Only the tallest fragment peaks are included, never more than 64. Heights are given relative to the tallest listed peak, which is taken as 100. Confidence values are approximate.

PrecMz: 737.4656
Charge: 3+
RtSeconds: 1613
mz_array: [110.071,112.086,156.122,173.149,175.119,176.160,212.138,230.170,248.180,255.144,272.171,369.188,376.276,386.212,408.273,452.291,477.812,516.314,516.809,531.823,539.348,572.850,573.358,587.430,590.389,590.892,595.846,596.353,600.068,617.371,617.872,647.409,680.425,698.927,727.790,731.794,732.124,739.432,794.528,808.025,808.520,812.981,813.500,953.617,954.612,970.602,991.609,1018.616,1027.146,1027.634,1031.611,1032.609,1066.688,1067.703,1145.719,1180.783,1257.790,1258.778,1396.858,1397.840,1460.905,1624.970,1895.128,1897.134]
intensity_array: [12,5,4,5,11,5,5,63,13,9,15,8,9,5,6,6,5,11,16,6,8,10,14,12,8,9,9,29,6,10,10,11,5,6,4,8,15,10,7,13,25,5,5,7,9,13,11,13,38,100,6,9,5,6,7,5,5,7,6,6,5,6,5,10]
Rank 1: [+229.1629]-K[+229.1629]VESELIK[+229.1629]PINPR [secure, 99%]
Mods: a TMT 6/10/11-plex tag on the N-terminus, a TMT 6/10/11-plex tag on K1 and a TMT 6/10/11-plex tag on K8
Monoisotopic mass: 2209.3767 Da
Explained intensity: 35%
Backbone bonds with an ion: 9 of 12
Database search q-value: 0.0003
From protein: Vitamin K-dependent protein S (PROS1, P07225)
Location: 433-445
Species: Homo sapiens
Measured neutral mass: 2209.375 Da
Order not shown by the fragments: V2-E3, S4-E5, P9-I10
Assignments:
112.086 immonium R-17
175.119 y1
230.170 tag ion
255.144 y2-17
272.171 y2
369.188 y3-17
386.212 y3
408.273 b3^2
516.314 b5^2
572.850 b6^2
587.430 b1
590.389 y8^2
590.892 y8^2 isotope
596.353 y5
731.794 p-17^3
732.124 p-17^3 isotope
808.025 b8^2
953.617 y6
1031.611 b5
1066.688 y7
1257.790 b7

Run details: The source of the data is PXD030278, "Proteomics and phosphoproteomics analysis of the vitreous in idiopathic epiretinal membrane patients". The biological source of the sample is Homo sapiens. Sample details: material: vitreous humor. Peptides were produced with trypsin as the protease. Mass spectrometer Orbitrap Exploris 480, fragmentation HCD.